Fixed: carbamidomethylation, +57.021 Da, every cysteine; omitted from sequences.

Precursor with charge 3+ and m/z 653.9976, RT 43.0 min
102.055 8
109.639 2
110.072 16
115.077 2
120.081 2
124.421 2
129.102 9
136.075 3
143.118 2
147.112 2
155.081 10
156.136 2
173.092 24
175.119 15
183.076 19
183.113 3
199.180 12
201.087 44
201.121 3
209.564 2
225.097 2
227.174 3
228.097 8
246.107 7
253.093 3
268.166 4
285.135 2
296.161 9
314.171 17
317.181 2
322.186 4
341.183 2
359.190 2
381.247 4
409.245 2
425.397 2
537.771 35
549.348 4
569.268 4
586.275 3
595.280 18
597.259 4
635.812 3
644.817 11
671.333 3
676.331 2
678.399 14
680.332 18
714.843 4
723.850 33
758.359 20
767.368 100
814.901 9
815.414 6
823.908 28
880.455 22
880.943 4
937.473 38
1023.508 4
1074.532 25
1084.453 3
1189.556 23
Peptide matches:
1. EALLSSAVDHGSDEVKFR: 99%
Elemental formula: C84H134N24O30
Precursor mass error: +0.6 ppm
Intensity explained: 89%
Backbone bonds with an ion: 14 of 17
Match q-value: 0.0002
Protein's organism: Homo sapiens
Precursor neutral mass: 1958.971 Da
Residues whose order the peaks leave open: E1-A2, S12-D13, V15-K16
Identified fragments: 102.06 is a1, 110.07 is immonium H, 120.08 is immonium F, 173.09 is a2, 175.12 is y1, 183.08 is b2-H2O, 183.11 is internal LS-H2O, 199.18 is internal LL-CO, 201.09 is b2, 201.12 is internal LS, 225.10 is internal DH-CO, 227.17 is internal LL, 228.10 is internal SSA-H2O, 246.11 is internal SSA, 253.09 is internal DH, 296.16 is b3-H2O, 314.17 is b3, 322.19 is y2, 359.19 is internal LSSA, 409.25 is b4-H2O, 537.77 is y9 2+, 549.35 is y4, 586.28 is y10-H2O 2+, 595.28 is y10 2+, 635.81 is y11-H2O 2+, 644.82 is y11 2+, 671.33 is y12-H2O 2+, 678.40 is y5, 680.33 is y12 2+, 714.84 is y13-H2O 2+, 723.85 is y13 2+, 758.36 is y14-H2O 2+, 767.37 is y14 2+, 814.90 is y15-H2O 2+, 823.91 is y15 2+, 880.46 is y7, 937.47 is y8, 1023.51 is b10, 1074.53 is y9, 1189.56 is y10

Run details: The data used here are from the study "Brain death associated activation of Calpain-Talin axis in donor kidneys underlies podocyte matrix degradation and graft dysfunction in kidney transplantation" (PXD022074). Sample species: Homo sapiens. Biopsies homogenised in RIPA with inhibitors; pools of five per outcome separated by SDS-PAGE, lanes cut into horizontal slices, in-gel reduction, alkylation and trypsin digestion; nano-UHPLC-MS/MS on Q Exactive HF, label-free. Sample conditions: run type: fraction series; material: kidney cortex biopsy, pooled; fraction: gel slice 12. Protein digestion was performed with trypsin. The instrument in this experiment was Q Exactive HF.